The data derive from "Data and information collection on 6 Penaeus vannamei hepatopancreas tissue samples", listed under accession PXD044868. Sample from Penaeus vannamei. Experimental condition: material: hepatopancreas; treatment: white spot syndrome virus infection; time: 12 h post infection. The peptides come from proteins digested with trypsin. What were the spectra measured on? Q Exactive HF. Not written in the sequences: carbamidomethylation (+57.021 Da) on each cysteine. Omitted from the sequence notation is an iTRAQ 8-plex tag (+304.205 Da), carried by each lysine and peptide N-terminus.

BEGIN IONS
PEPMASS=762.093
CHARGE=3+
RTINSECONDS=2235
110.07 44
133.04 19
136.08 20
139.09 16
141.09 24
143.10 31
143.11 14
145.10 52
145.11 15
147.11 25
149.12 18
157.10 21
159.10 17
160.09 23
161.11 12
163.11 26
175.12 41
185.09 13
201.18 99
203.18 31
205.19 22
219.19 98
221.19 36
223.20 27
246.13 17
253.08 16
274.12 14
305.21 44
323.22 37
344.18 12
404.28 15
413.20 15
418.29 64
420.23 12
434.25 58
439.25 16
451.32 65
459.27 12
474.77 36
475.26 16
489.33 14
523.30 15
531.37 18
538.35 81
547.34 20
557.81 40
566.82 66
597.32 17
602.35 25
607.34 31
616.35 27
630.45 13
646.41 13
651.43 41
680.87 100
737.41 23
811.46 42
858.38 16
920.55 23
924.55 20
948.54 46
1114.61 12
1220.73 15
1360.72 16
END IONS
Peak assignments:
y1+ 451.32
y2+ 538.35
y3+ 651.43
y4+ 811.46
y5+ 924.55
b5++ 439.25
b6+ 948.54
b6++ 474.77
b7++ 523.30
b8++ 566.82
b9++ 616.35
b10+ 1360.72
b10++ 680.87
b11++ 737.41
b8-H2O+ 1114.61
b8-H2O++ 557.81
b9-H2O++ 607.34
int PSVE 413.20
imm C(cam) 133.04
Peptide call: RETVSAPSVELCLSK (99%)
Modifications: only the fixed ones
Molecular formula: C84[13C]14H170N26[15N]2O31S
Intensity explained: 37%
Backbone bonds with an ion: 10 of 14
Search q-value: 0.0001